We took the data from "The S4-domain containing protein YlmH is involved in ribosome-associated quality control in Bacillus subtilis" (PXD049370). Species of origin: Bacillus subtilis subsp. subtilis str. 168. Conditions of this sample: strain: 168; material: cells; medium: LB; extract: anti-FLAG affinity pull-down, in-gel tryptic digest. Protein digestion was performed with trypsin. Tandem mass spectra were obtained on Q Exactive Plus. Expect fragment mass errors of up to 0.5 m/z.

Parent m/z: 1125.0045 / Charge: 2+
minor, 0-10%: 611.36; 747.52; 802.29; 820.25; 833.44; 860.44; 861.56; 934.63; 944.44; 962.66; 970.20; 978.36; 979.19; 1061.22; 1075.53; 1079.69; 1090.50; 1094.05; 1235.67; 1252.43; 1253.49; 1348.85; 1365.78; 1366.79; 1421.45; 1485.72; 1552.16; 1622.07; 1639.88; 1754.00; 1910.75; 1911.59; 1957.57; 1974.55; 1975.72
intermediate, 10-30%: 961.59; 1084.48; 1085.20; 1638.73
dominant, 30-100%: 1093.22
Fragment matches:
747.52  y6
860.44  y7 +L
961.59  y8 +T
1365.78  y11 +LQY
1638.73  y14 +SGE
820.25  y14(2+)
1754.00  y15 +D
934.63  y16(2+) +N
970.20  y17(2+) +A
611.36  b5
944.44  y8-NH3
1235.67  y10-NH3
1348.85  y11-NH3
1485.72  b13-NH3
861.56  y7 iso1
962.66  y8 iso1
1366.79  y11 iso1
1639.88  y14 iso1
Plausible peptides:
#1 M[Oxidation]YANDSGELQYTLNNEDKK (0.99)
Mods: oxidation on M1 | Precursor error: -0.4 ppm | Share of listed intensity explained: 36% | Bonds covered: 8 of 18 | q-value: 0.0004 | From protein: Methyl-accepting chemotaxis protein McpB (mcpB, P39215) | Species: Bacillus subtilis | Precursor neutral mass: 2247.994 Da | Stretches of unproven order: M1-Y2, S6-E8, L9-Y11, N14-K19